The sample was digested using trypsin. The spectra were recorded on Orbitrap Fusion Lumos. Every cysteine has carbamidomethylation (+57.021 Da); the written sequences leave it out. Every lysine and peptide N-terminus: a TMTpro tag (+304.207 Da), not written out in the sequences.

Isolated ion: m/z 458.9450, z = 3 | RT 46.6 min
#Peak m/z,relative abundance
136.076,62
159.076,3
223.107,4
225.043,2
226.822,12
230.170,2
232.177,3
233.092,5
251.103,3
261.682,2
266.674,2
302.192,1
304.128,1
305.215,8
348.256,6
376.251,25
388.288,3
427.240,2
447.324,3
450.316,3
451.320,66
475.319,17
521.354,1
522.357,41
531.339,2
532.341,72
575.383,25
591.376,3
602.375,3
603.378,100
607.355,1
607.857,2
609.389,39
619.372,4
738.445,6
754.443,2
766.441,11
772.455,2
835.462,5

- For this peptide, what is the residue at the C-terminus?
  K, that is, lysine.

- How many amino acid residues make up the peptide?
  It contains 8 residues.

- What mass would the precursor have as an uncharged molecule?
  (m/z − 1.00728) × 3 = 1373.813 Da.

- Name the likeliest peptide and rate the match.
  AVGAYSAK
Posterior probability: 0.99

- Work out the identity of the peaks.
  y1 at 451.320 | y2 at 522.357 | y2++ at 261.682 | y3 at 609.389 | y4 at 772.455 | b1 at 376.251 | b2 at 475.319 | b3 at 532.341 | b4 at 603.378 | b5 at 766.441 | y3-H2O at 591.376 | y4-H2O at 754.443 | b6-H2O at 835.462 | a1 at 348.256 | a2 at 447.324 | a4 at 575.383 | a5 at 738.445 | SA internal at 159.076 | YS-CO internal at 223.107 | YS-H2O internal at 233.092 | YS internal at 251.103 | Y immonium at 136.076 | intact tag at 305.215